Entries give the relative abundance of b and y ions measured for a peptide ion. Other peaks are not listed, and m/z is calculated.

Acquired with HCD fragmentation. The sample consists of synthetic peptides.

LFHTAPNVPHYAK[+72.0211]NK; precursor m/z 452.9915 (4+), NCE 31
131.081	9	y2(2+)
147.113	349	y1
199.613	27	b3(2+)
250.137	149	b4(2+)
261.156	147	y2
261.160	147	b2
285.655	41	b5(2+)
310.500	3	y7(3+)
334.182	44	b6(2+)
348.190	17	y5(2+)
391.203	14	b7(2+)
398.219	244	b3
413.888	277	y10(3+)
416.719	450	y6(2+)
461.272	141	y3
465.246	999	y7(2+)
471.249	29	y12(3+)
489.264	25	b9(2+)
499.266	133	b4
514.780	114	y8(2+)
516.935	76	y13(3+)
516.937	76	b13(3+)
532.309	269	y4
554.951	16	b14(3+)
565.958	187	y14(3+)
570.303	334	b5
571.801	201	y9(2+)
620.328	461	y10(2+)
655.846	106	y11(2+)
667.356	30	b6
695.372	413	y5
706.370	95	y12(2+)
781.399	118	b7
832.431	199	y6
929.484	480	y7
1028.552	72	y8
1239.648	3	y10

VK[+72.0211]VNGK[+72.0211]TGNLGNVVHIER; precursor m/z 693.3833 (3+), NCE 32
175.119	579	y1
277.656	17	y4(2+)
300.192	999	b2
304.162	189	y2
376.724	12	y6(2+)
385.724	22	b6(2+)
399.260	153	b3
417.246	195	y3
433.746	52	y7(2+)
462.257	71	y8(2+)
464.759	15	b8(2+)
513.303	22	b4
554.305	241	y4
575.820	87	y10(2+)
578.322	20	b10(2+)
604.331	26	y11(2+)
653.373	240	y5
654.855	132	y12(2+)
752.441	162	y6
754.913	83	y13(2+)
783.423	382	y14(2+)
831.452	30	b15(2+)
840.445	215	y15(2+)
866.484	104	y7
871.488	47	b7
889.979	21	y16(2+)
923.506	621	y8
952.515	9	b17(2+)
990.037	35	y17(2+)
1036.590	169	y9
1150.633	61	y10
1207.654	181	y11
1308.702	69	y12
1565.839	13	y14

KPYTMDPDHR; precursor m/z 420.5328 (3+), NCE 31
156.593	60	y2(2+)
175.119	765	y1
195.113	12	b3(2+)
226.155	84	b2
262.632	744	y4(2+)
312.178	999	y2
385.666	14	y6(2+)
427.205	273	y3
436.190	34	y7(2+)
490.266	184	b4
517.722	48	y8(2+)
524.258	466	y4
543.240	27	b9(2+)
566.248	41	y9(2+)
621.307	182	b5
639.284	180	y5
736.333	389	b6
770.325	78	y6
871.373	191	y7
1034.436	71	y8

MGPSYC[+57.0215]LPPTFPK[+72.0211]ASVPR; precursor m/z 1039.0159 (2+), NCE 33
175.119	50	y1
272.172	38	y2
286.122	19	b3
458.272	16	y4
529.309	16	y5
536.217	11	b5
586.327	11	y10(2+)
634.854	122	y11(2+)
826.478	85	y7
973.547	31	y8
1074.594	23	y9
1171.647	120	y10
1268.700	999	y11
1381.784	88	y12

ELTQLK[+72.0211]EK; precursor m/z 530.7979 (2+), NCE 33
147.113	243	y1
243.134	466	b2
276.155	226	y2
295.181	5	y4(2+)
344.182	31	b3
359.211	14	y5(2+)
409.735	48	y6(2+)
472.240	14	b4
476.271	999	y3
585.324	7	b5
589.356	830	y4
717.414	349	y5
818.462	948	y6
931.546	39	y7

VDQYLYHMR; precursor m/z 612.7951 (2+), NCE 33
175.119	357	y1
215.103	225	b2
303.644	64	y4(2+)
306.159	248	y2
343.161	396	b3
360.187	60	y5(2+)
441.718	88	y6(2+)
443.218	415	y3
506.225	88	b4
563.261	130	y8(2+)
606.282	999	y4
719.366	941	y5
882.429	816	y6
1010.488	327	y7
1125.515	340	y8

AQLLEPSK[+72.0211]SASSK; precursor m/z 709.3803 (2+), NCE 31
147.113	77	y1
200.103	999	b2
234.145	41	y2
313.187	636	b3
321.177	30	y3
392.214	13	y4
426.271	36	b4
432.227	96	y8(2+)
479.246	172	y5
553.290	3	y10(2+)
555.314	30	b5
679.362	48	y6
766.394	67	y7
863.447	929	y8
992.490	317	y9
1105.573	232	y10
1184.616	5	b11
1218.658	187	y11

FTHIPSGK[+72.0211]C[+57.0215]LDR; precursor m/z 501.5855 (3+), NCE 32
175.119	999	y1
202.119	58	y3(2+)
249.123	149	b2
290.146	225	y2
386.182	535	b3
403.230	380	y3
410.703	134	y6(2+)
499.266	555	b4
550.763	30	b9(2+)
563.261	21	y4
683.351	20	b6
763.377	12	y5
820.398	91	y6
940.489	20	b8

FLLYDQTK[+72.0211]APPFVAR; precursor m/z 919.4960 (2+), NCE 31
175.119	72	y1
246.156	34	y2
261.160	999	b2
345.224	24	y3
374.244	100	b3
492.293	29	y4
537.307	12	b4
589.346	38	y5
652.334	18	b5
686.398	440	y6
757.436	174	y7
780.393	16	b6
789.420	2	y13(2+)
881.440	160	b7
957.552	75	y8
1058.599	93	y9
1186.658	63	y10
1301.685	133	y11
1464.748	49	y12

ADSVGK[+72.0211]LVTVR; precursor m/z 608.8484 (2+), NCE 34
175.119	123	y1
187.071	120	b2
274.103	163	b3
274.187	31	y2
373.172	12	b4
375.235	177	y3
394.255	14	y6(2+)
422.766	8	y7(2+)
430.193	6	b5
472.300	5	y8(2+)
474.303	185	y4
587.388	300	y5
630.309	14	b6
743.393	7	b7
787.504	152	y6
842.462	5	b8
844.525	999	y7
943.594	100	y8
1030.625	104	y9
1145.652	13	y10

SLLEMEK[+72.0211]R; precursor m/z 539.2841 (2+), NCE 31
175.119	999	y1
201.123	591	b2
314.207	84	b3
318.163	17	y4(2+)
375.235	222	y2
439.226	12	y6(2+)
443.250	49	b4
452.228	16	b7(2+)
504.278	93	y3
635.318	359	y4
764.361	561	y5
877.445	365	y6

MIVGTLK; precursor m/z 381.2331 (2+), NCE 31
147.113	118	y1
245.132	228	b2
260.197	116	y2
315.713	9	y6(2+)
344.200	9	b3
361.245	43	y3
401.222	2	b4
418.266	220	y4
502.269	1	b5
517.334	999	y5
615.353	1	b6
630.419	370	y6

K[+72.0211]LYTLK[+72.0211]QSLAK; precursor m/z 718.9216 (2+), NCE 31
147.113	645	y1
218.150	196	y2
314.207	999	b2
331.234	168	y3
418.266	281	y4
446.263	15	b6(2+)
477.271	417	b3
546.325	403	y5
553.808	34	b8(2+)
578.318	87	b4
691.403	159	b5
746.441	486	y6
859.525	239	y7
960.572	349	y8
1019.577	52	b7
1123.636	931	y9
1219.693	75	b9
1236.720	167	y10
1290.730	105	b10

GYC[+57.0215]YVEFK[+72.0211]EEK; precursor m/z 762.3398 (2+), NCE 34
147.113	217	y1
221.092	221	b2
276.155	136	y2
381.123	289	b3
405.198	204	y3
605.314	397	y4
752.383	548	y5
881.425	773	y6
980.494	999	y7
1143.557	607	y8